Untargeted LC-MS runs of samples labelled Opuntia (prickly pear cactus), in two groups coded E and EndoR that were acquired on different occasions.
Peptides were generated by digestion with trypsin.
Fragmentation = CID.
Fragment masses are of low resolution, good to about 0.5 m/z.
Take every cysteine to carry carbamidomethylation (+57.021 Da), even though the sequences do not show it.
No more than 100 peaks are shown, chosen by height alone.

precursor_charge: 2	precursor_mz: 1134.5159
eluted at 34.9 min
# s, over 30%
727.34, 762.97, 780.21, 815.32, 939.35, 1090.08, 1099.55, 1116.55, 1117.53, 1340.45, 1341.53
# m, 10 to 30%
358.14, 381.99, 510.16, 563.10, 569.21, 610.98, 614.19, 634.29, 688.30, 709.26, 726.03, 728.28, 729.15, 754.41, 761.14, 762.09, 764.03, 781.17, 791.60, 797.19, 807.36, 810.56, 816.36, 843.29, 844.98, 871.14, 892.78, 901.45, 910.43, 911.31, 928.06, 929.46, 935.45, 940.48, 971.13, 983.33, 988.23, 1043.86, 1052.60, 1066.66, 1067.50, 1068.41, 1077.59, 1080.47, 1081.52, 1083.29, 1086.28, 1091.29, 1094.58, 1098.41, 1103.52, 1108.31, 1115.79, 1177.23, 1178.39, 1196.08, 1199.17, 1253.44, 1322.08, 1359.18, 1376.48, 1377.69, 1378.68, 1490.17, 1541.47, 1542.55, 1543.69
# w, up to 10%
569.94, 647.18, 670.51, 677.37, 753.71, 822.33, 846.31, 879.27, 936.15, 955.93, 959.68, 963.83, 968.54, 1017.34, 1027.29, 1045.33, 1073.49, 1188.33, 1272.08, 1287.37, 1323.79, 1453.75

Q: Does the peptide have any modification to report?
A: Affirmative: cyclisation to pyroglutamate on the N-terminus.

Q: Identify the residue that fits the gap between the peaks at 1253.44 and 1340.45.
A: Subtraction gives 87.01, which matches the residue mass of serine (S) (87.03).

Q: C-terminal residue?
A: Residue: lysine (K).

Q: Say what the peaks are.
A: 358.14 -> y3, 381.99 -> b4-17, 510.16 -> b5-18, 569.21 -> y5, 610.98 -> b6-18, 709.26 -> y7-18, 726.03 -> b7-18, 727.34 -> y7, 728.28 -> y7 13C, 762.97 -> y15^2, 797.19 -> b8-18, 815.32 -> b8, 911.31 -> b9-17, 935.45 -> y18^2, 939.35 -> y9, 940.48 -> y9 13C, 1253.44 -> y12, 1340.45 -> y13, 1453.75 -> y14, 1541.47 -> b15, 1542.55 -> b15 13C

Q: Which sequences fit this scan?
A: [Gln->pyro-Glu]-QASEETDAISGEKPDGTPNPNK
Conf.: confident
Also possible: none

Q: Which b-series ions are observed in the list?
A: b8 and b15.

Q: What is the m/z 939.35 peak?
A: Ion y9 is the peak at m/z 939.35: the last 9 residues (PDGTPNPNK), charge 1+.

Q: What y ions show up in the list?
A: y3, y5, y7, y9, y12, y13, y14, y15 and y18.

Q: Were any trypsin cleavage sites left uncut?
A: Missed sites: 0.